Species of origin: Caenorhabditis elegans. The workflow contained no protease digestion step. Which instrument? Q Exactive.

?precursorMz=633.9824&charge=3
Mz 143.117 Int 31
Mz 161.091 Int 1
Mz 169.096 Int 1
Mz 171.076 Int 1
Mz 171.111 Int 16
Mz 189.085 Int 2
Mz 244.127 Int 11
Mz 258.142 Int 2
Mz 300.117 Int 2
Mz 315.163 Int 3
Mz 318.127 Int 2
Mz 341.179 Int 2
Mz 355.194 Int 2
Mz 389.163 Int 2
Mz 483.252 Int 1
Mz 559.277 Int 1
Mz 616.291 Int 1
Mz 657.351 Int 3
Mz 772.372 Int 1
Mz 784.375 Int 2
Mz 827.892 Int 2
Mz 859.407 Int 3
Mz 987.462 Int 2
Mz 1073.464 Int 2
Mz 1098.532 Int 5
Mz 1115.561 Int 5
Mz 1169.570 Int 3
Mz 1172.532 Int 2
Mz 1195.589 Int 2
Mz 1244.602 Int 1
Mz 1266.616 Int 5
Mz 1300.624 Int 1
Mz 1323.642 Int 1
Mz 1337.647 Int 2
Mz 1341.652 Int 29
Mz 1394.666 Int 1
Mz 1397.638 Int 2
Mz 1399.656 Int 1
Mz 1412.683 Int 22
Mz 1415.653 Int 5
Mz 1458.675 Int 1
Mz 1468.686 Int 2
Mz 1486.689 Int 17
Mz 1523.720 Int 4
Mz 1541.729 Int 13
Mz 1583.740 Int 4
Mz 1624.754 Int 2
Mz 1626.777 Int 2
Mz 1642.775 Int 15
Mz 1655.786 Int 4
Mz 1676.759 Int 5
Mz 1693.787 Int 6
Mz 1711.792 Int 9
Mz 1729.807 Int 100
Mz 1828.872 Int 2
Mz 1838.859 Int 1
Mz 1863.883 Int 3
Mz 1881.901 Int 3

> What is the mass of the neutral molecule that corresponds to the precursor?
The expression (m/z − 1.00728) × 3 evaluates to 1898.925 Da.

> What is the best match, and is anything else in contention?
AVSTEAPEKQSDVKDAPAG
ID confidence: 99%

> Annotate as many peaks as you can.
1729.807 y_17 | 143.117 a_2 | 1341.652 y_13 | 1412.683 y_14 | 171.111 b_2 | 1642.775 y_16 | 1541.729 y_15 | 244.127 y_3 | 1711.792 y_17-H2O | 1115.561 y_11 | 1098.532 y_11-NH3 | 1523.720 y_15-H2O | 657.351 y_7 | 859.407 y_9 | 315.163 y_4 | 389.163 internal STEA | 258.142 b_3 | 784.375 b_15-H2O(2+) | 318.127 internal STE | 300.117 internal STE-H2O | 189.085 internal ST | 1624.754 y_16-H2O | 1828.872 y_18 | 987.462 y_10 | 355.194 internal PEK | 341.179 b_4-H2O | 169.096 internal AP | 171.076 internal ST-H2O | 1244.602 y_12 | 772.372 y_8 | 1323.642 y_13-H2O | 1394.666 y_14-H2O | 483.252 internal PEKQ | 161.091 internal ST-CO